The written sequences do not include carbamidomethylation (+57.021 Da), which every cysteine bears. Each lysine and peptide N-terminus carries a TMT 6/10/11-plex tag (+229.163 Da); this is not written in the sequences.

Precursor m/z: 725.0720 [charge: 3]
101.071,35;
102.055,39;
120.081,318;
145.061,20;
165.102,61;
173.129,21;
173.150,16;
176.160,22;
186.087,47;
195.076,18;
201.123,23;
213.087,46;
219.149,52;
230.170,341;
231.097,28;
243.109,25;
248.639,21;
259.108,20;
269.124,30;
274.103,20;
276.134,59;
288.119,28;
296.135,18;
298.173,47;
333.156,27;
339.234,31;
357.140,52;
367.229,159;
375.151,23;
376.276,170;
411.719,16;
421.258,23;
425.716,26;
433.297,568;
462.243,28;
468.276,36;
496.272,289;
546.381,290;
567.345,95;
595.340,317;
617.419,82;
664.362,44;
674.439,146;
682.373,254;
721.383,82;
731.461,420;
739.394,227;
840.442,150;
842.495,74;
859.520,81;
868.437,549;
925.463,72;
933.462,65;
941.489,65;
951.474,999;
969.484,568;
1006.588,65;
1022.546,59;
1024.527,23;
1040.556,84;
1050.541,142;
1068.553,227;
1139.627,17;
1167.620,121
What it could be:
#1 HEVSGETVVFQGGALGK (very high)
Chemical formula: C91[13C]8H159N23[15N]2O29
Monoisotopic mass: 2172.1945 Da
Precursor mass error: -0.1 ppm
Bonds covered: 16 of 16
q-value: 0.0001
Source protein: Proteasome adapter and scaffold protein ECM29 (ECPAS, Q5VYK3)
Residues the ladder does not order: none
Annotated peaks: y1 (376.28); y2 (433.30); y3 (546.38); y4 (617.42); y5 (674.44); y6 (731.46); y7 (859.52); y8 (1006.59); b1 (367.23); b2 (496.27); b2++ (248.64); b3 (595.34); b3++ (298.17); b4 (682.37); b5 (739.39); b6 (868.44); b7 (969.48); b8 (1068.55); b9 (1167.62); y7-NH3 (842.50); b4-H2O (664.36); b5-H2O (721.38); b6-H2O++ (425.72); b7-H2O (951.47); b8-H2O (1050.54); a1 (339.23); a2 (468.28); a3 (567.35); a6 (840.44); a7 (941.49); a8 (1040.56); a9 (1139.63); int(SG) (145.06); int(TV-CO) (173.13); int(QG) (186.09); int(TV) (201.12); int(ET-H2O) (213.09); int(ET) (231.10); int(QGG) (243.11); int(SGE) (274.10); int(FQ) (276.13); int(GET) (288.12); int(FQG) (333.16); int(SGET) (375.15); imm. Q (101.07); imm. E (102.06); imm. F (120.08); tag ion (230.17)

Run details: Sample species: Homo sapiens. Conditions of this sample: material: secretome (cell culture supernatant). Digestion of the proteins employed trypsin. Spectra were acquired on Q Exactive.